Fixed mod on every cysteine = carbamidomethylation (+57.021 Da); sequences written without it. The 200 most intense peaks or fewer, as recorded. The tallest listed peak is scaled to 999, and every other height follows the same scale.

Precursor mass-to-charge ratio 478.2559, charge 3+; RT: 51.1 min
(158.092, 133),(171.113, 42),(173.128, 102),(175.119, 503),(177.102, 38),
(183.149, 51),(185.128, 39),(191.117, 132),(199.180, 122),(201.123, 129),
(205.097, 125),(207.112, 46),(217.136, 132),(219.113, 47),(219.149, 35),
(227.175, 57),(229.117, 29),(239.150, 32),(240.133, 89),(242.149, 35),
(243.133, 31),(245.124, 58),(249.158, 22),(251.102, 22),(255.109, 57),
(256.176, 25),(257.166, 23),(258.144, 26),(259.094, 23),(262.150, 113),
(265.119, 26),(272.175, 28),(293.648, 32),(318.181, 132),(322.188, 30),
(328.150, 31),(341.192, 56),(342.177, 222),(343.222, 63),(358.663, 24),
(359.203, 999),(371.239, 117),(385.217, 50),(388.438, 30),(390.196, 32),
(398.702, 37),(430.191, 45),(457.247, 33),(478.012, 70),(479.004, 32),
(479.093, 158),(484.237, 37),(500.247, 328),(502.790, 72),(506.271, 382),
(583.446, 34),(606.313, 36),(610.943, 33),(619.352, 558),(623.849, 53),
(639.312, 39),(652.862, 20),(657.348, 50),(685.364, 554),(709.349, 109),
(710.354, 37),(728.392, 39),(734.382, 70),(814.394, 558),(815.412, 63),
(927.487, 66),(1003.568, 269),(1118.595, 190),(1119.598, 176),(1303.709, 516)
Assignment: (+42.01)-SGKDRIDIFPSR (99%)
Modifications: acetylation on the N-terminus; Molecular formula: C62H101N19O20; Bond coverage: 11 of 11; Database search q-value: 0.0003; Precursor neutral mass: 1431.746 Da; Residues whose order the peaks leave open: none
Assigned peaks: [(359.203, "y3"), (619.352, "y5"), (814.394, "b7"), (1303.709, "y11"), (175.119, "y1"), (506.271, "y4"), (500.247, "DRID internal"), (1003.568, "y8"), (342.177, "y3-NH3"), (1118.595, "y9"), (1119.598, "y9 M+1"), (158.092, "y1-NH3"), (201.123, "ID-CO internal"), (262.150, "y2"), (734.382, "y6"), (927.487, "b8"), (245.124, "y2-NH3"), (341.192, "y3-H2O"), (623.849, "y10++"), (385.217, "DRI internal"), (430.191, "b4"), (398.702, "b7-H2O++"), (293.648, "b5++"), (229.117, "ID internal")]

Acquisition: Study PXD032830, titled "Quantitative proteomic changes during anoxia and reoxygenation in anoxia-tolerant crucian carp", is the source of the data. Experimental condition: organism: Carassius carassius. Peptides were generated by digestion with trypsin. The data come from Q Exactive.